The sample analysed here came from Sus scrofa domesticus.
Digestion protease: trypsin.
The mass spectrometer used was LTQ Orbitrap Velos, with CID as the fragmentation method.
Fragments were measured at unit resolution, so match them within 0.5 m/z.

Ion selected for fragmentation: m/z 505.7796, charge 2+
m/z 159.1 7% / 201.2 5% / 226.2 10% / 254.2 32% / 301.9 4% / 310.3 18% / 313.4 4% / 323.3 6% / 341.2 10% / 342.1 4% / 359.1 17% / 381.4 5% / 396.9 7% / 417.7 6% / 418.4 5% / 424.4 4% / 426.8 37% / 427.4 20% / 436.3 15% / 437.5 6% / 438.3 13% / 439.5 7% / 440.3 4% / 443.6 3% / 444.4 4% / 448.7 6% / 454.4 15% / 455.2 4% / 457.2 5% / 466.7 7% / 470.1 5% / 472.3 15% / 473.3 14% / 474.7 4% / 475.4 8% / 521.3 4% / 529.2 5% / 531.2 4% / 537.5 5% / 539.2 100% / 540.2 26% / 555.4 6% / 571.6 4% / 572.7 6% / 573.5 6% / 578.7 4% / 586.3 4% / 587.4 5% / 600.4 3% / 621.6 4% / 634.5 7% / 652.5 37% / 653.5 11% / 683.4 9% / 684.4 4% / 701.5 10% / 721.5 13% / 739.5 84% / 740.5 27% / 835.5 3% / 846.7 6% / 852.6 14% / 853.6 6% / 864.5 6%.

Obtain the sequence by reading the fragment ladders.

Since the precursor at m/z 505.7796 has charge 2+, its neutral mass is 1009.545 Da.

y ladder, starting at 19.018 for water plus a proton, read from the C-terminus:
y2 310.3: +291.3 = maybe C(+57.02) + M, or K/Q + Y; order not shown
y3 438.3: +128.0 = K/Q
y4 539.2: +100.9 = T
y5 652.5: +113.3 = L/I
y6 739.5: +87.0 = S
y7 852.6: +113.1 = L/I
What remains between the final y ion and the whole peptide (MH+)? 158.0 = maybe A + S, or G + T; order not shown

b-ion series, N-terminus onward, starting at 1.007 (a proton):
b2 159.1: +158.1 = maybe A + S, or G + T; order not shown
b4 359.1: +200.0 = maybe A + E, or L/I + S, or T + V; order not shown
b5 472.3: +113.2 = L/I
b6 573.5: +101.2 = T
b7 701.5: +128.0 = K/Q
b8 864.5: +163.0 = Y
(MH+ - H2O) less the final b ion: 128.0 = K/Q

The steps fix [158.1]LSLT(K/Q)Y(K/Q), where a mass stands for residues that they leave open. L = Leu or Ile.

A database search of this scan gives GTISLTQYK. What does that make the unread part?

158.1 = GT (calculated 158.069)
The whole peptide comes to 1009.544 Da, against 1009.545 measured.

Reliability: 99%
Interpreted peaks:
539.2  y4
739.5  y6
426.8  y7++
652.5  y5
254.2  b3-H2O
740.5  y6 isotope
540.2  y4 isotope
310.3  y2
359.1  b4
472.3  b5
454.4  b5-H2O
852.6  y7
721.5  y6-H2O
438.3  y3
653.5  y5 isotope
341.2  b4-H2O
701.5  b7
683.4  b7-H2O
159.1  b2
634.5  y5-H2O
853.6  y7 isotope
864.5  b8
573.5  b6
555.4  b6-H2O
521.3  y4-H2O
455.2  b5-H2O isotope
835.5  y7-NH3